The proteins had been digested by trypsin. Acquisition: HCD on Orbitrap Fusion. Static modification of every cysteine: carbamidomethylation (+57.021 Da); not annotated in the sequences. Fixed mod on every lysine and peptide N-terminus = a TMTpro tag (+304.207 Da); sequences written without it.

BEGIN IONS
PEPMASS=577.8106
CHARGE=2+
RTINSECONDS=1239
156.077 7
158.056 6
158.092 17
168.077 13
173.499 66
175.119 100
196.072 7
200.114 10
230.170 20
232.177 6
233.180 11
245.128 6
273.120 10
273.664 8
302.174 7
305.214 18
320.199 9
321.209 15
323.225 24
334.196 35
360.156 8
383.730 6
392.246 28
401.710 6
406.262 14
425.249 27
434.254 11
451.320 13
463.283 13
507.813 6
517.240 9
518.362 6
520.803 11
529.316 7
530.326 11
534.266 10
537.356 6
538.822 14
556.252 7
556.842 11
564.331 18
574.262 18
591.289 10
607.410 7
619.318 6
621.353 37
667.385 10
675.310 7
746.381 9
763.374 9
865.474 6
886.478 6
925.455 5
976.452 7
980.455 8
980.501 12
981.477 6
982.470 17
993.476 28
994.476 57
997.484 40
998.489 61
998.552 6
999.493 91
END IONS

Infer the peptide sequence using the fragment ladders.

Precursor neutral mass is 1153.607 Da (m/z 577.8106, charge state 2+).

The y series goes from the C-terminus, and its starting value is water plus a proton (19.018):
y1 175.119: +156.101 = R
y? 534.266: +359.147 = residues not identified by this step
y? 591.289: +57.023 = G
y? 763.374: +172.085 = a mass that would fit A + T
Going from the last y ion to the whole peptide (MH+): 391.24 = S with the terminal +304.21

b ladder (N-terminus first), start = proton (1.007):
b1 392.246: +391.239 = S with the terminal +304.21
b2 463.283: +71.037 = A
b3 564.331: +101.048 = T
b4 621.353: +57.022 = G
b6 865.474: +244.121 = a mass that would fit F + P, or L/I + M
b7 980.501: +115.027 = D
Interval from the last b ion to the full peptide (MH+ less H2O): 156.10 = R

Together the steps give SATG<244.121>DR, with each open stretch written as its mass.

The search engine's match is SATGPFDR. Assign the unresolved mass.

The gap of 244.121 is PF, calculated 244.121.
The whole peptide comes to 1153.605 Da, against 1153.607 measured.

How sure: 0.99
Annotation: 175.119 -> y1+ | 534.266 -> y4+ | 591.289 -> y5+ | 763.374 -> y7+ | 392.246 -> b1+ | 463.283 -> b2+ | 564.331 -> b3+ | 621.353 -> b4+ | 865.474 -> b6+ | 980.501 -> b7+ | 158.092 -> y1-NH3+ | 273.120 -> y2-NH3+ | 517.240 -> y4-NH3+ | 574.262 -> y5-NH3+ | 675.310 -> y6-NH3+ | 360.156 -> int(PFD) | 305.214 -> whole tag